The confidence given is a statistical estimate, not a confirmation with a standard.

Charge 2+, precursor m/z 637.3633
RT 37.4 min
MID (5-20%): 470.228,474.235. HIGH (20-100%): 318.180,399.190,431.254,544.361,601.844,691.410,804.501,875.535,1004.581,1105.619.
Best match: APTEALFLLNGK (confidence 0.99)
Mods: none
Chemical formula: C59H96N14O17
Precursor error: +3.3 ppm
Share of listed intensity explained: 94%
Specificity: one end was not made by the enzyme
Fragment assignments: 1105.619 is y10 | 875.535 is y8 | 1004.581 is y9 | 804.501 is y7 | 691.410 is y6 | 318.180 is y3 | 601.844 is y11^2 | 431.254 is y4 | 399.190 is b4 | 470.228 is b5

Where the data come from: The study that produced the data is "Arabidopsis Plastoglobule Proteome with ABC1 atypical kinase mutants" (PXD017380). Derived from Arabidopsis thaliana. Recorded for this sample: strain: Col-0; time: 2.5 weeks growth; medium: soil, 16 hour photoperiod. The digest was prepared with trypsin. Spectra from Q Exactive.